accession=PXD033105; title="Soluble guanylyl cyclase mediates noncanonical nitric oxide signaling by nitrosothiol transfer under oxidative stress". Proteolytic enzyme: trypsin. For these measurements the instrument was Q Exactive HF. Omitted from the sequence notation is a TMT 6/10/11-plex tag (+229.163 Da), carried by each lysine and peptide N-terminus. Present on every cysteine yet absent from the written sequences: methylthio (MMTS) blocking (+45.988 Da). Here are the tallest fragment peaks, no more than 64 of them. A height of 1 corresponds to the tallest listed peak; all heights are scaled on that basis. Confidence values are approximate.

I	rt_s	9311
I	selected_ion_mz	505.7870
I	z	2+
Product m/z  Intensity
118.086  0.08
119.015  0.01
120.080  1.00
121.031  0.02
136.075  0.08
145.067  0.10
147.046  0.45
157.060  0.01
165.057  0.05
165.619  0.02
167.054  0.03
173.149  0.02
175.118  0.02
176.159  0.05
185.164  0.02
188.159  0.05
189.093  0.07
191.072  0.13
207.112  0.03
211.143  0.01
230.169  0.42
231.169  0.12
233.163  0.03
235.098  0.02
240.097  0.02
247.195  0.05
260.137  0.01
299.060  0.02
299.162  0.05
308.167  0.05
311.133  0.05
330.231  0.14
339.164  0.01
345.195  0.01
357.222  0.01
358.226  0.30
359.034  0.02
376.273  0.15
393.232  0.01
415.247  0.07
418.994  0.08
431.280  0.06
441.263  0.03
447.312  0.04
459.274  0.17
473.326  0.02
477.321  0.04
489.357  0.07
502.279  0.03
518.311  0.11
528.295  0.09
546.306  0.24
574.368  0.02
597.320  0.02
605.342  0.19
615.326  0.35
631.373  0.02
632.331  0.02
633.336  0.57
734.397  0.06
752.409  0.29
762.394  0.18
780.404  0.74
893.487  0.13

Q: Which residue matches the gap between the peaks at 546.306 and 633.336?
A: Measured gap 87.030 versus residue mass 87.032: a match to serine (S).

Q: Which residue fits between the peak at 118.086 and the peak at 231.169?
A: A difference of 113.083 is observed; it matches leucine or isoleucine (L/I), residue mass 113.084.

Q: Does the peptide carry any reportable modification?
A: None.

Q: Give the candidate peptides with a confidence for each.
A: QTSSFLV [firm, 99%]

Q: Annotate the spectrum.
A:
120.080: imm(F)
780.404: b5
633.336: b4
230.169: intact tag
615.326: b4-H2O
358.226: b1
752.409: a5
546.306: b3
605.342: a4
762.394: b5-H2O
459.274: b2
330.231: a1
893.487: b6
231.169: y2
518.311: a3
528.295: b3-H2O
118.086: y1
431.280: a2
441.263: b2-H2O

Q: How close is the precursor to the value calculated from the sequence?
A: Calculation gives m/z 505.7896, hence an error of -5.2 ppm.

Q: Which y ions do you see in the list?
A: y1 and y2.